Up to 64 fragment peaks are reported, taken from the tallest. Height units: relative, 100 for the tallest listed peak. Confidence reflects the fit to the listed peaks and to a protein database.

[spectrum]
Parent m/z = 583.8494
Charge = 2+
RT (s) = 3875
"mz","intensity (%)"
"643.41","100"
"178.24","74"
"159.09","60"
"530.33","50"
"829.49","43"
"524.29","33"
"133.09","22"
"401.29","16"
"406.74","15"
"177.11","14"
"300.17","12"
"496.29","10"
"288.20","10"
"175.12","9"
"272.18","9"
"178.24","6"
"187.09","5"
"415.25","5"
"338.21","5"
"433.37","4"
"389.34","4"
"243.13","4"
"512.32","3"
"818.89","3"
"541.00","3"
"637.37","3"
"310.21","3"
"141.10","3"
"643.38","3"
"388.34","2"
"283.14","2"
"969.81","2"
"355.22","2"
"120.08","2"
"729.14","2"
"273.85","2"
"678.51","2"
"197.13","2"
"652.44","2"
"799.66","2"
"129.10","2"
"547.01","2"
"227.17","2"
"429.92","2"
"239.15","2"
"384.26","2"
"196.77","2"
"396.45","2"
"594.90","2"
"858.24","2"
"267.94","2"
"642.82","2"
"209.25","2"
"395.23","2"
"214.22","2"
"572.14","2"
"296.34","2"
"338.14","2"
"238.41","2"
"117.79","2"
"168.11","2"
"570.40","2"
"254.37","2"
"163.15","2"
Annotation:
mz,ion
175.12,y1 +R
288.20,y2 +L
401.29,y3 +L
530.33,y4 +E
643.41,y5 +L
829.49,y6 +W
415.25,y6++
338.21,b3 +(pyro)-QLL
524.29,b4 +W
637.37,b5 +L
384.26,y3-NH3
512.32,y4-H2O
406.74,y6-NH3++
197.13,a2
310.21,a3
496.29,a4
227.17,internal LL
243.13,internal LE
272.18,internal LW-CO
300.17,internal LW
159.09,imm W
Leading candidate: (pyro)-QLLWLELLR [0.99]
Calculated monoisotopic mass: 1165.6859 Da; Mass error: -1.4 ppm; Intensity explained: 66%; Bond coverage: 6 of 8; Species: Homo sapiens; Measured neutral mass: 1165.684 Da

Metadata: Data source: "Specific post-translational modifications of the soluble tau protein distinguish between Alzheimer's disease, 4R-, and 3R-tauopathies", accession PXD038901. Biological source: Homo sapiens. Recorded for this sample: material: post mortem brain cortex. The protease here was trypsin. The spectra come from Orbitrap Fusion Lumos, and fragmentation was by HCD.